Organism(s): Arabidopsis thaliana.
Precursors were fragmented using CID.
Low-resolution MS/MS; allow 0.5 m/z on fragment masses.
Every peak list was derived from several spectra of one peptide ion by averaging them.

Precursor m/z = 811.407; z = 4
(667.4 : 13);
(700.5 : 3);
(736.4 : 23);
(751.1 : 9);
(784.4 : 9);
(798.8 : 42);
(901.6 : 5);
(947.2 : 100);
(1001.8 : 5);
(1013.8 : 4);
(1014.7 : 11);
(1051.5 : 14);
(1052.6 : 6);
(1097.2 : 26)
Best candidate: [iTRAQ4plex]-RLENFGFIQFRPGGEYHSNNPEMSK[iTRAQ4plex]
Confidence: possible, 60%
Fragment matches:
m/z 798.8: b19 3+
m/z 947.2: b15 2+
m/z 1097.2: b17 2+